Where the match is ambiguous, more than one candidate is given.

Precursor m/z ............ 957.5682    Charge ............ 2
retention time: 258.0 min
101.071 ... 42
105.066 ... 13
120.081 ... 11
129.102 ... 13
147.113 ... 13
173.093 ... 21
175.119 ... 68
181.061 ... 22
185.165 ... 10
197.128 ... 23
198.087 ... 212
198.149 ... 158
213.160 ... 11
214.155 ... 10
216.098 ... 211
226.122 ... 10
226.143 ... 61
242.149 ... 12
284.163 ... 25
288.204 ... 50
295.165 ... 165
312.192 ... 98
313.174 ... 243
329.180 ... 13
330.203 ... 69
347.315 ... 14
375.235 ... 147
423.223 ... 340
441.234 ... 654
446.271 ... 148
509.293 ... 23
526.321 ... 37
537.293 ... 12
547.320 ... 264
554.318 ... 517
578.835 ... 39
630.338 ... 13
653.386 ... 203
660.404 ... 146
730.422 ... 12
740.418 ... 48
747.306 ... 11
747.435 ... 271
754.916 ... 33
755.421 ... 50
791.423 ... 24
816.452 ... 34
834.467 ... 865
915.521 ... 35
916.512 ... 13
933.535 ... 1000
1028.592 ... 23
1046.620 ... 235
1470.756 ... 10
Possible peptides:
#1 [+43.0058]-LNRLISQIVSSITASLR, highly likely, 90%
Error: +8.4 ppm; Backbone bonds with an ion: 10 of 16; Measured neutral mass: 1913.122 Da; Stretches of unproven order: L1-Q7
Peaks accounted for: 101.071 immonium Q; 129.102 a1; 173.093 int. TA; 175.119 y1; 185.165 int. IV-CO; 198.087 int. SQ-H2O; 213.160 int. IV; 214.155 int. QI-CO; 216.098 int. SQ; 242.149 int. QI; 288.204 y2; 329.180 int. ISQ; 375.235 y3; 446.271 y4; 547.320 y5; 578.835 y11-H2O(2+); 660.404 y6; 747.435 y7; 816.452 y8-H2O; 834.467 y8; 915.521 y9-H2O; 916.512 y9-NH3; 933.535 y9; 1046.620 y10

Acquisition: The biological material was derived from Homo sapiens. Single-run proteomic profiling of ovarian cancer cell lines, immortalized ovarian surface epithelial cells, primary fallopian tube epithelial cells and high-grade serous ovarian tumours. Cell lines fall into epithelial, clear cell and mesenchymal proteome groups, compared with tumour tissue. Sample details: material: cell line; strain: DOV13. Dissociation method: HCD.